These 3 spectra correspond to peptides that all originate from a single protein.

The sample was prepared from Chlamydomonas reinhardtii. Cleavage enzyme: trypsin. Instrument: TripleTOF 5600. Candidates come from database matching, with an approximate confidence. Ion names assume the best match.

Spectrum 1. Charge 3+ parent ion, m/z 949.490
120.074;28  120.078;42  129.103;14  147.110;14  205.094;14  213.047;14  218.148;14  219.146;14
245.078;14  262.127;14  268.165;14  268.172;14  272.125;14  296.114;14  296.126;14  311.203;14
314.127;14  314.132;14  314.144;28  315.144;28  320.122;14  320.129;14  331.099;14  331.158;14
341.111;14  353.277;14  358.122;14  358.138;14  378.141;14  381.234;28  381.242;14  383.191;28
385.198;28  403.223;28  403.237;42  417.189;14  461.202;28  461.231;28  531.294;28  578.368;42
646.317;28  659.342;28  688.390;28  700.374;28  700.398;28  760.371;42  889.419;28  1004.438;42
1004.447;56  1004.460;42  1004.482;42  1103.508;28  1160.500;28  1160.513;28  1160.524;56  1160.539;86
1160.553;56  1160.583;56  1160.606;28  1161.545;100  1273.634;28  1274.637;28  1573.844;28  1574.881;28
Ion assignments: y1-H2O 129.103, y1 147.110, b2 205.094, y2 218.148, PLG internal 268.165, GVD internal 272.125, QNA internal 314.144, y6-NH3++ 315.144, b3 320.122, NDQ internal 358.138, DPLG internal 383.191, y4 403.223, PSEF internal 461.202, y5 531.294, y6 646.317, PSEFVV internal 659.342, b7 700.374, y7 760.371, y9 1004.438, y10 1103.508, y11 1160.513, b15 1573.844
Shortlist: {"GFDPLGLSKPSEFVVIGVDENDQNAAK": 0.99}

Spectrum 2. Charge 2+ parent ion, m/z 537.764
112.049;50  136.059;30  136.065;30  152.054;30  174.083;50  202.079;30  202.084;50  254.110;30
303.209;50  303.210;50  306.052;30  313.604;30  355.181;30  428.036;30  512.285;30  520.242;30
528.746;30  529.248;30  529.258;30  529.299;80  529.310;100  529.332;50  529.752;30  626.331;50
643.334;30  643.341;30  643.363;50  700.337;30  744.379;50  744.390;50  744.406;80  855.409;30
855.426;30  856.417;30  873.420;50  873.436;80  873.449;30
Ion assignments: b2 202.084, y2 303.210, y4-NH3 512.285, precursor-NH3++ 529.248, y4 529.310, y5-NH3 626.331, y5 643.363, y6 744.406, y7-H2O 855.426, y7-NH3 856.417, y7 873.436
Shortlist: {"NSETNPEKR": 0.99}

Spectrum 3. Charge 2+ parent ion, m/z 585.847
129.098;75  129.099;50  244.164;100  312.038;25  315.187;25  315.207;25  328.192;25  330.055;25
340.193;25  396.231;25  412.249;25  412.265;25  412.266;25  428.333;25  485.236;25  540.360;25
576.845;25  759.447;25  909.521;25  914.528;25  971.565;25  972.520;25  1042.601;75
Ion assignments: y2 244.164, y3 315.207, b4-H2O 340.193, y4 412.249, y5 540.360, precursor-H2O++ 576.845, b8 759.447, b10-H2O 909.521, y9 914.528, y10 971.565, y11 1042.601
Shortlist: {"KAGTTATKPAPK": 0.99}

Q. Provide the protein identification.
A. Chlorophyll a-b binding protein CP29 (Lhcb4, Q93WD2).

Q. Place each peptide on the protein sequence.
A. KAGTTATKPAPK (14-25), GFDPLGLSKPSEFVVIGVDENDQNAAK (72-98), NSETNPEKR (203-211).

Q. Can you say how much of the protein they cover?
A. In residues: 48 of 280, or 17%.